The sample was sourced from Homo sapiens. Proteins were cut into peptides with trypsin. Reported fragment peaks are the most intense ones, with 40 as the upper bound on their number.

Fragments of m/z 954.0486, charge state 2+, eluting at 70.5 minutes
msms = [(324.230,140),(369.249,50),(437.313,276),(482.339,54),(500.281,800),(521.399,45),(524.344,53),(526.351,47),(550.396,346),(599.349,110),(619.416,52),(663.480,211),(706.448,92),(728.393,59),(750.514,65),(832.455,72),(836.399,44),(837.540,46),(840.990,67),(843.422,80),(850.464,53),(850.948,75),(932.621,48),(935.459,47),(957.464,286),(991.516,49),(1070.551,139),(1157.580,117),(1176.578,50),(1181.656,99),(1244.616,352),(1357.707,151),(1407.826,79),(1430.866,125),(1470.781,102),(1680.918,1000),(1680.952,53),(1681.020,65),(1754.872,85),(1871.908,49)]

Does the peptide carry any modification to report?
Nope.

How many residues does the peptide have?
Number of residues: 17.

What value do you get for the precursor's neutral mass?
That works out to 1906.083 Da: (m/z − 1.00728) × 2.

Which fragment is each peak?
324.230 b3+
437.313 b4+
500.281 y4+
524.344 int. PLLLS
550.396 b5+
599.349 y5+
663.480 b6+
728.393 y6+
750.514 b7+
832.455 y15-NH3++
837.540 b8+
843.422 y7+
932.621 b9-H2O+
957.464 y8+
1070.551 y9+
1157.580 y10+
1244.616 y11+
1357.707 y12+
1407.826 b13+
1470.781 y13+
1680.918 y15+

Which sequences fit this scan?
LIPLLLSSLNDEVPEVR
Confidence: 99%

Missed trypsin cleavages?
The peptide contains none.

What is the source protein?
Dynein axonemal assembly factor 5 (DNAAF5, Q86Y56), residues 286 to 302.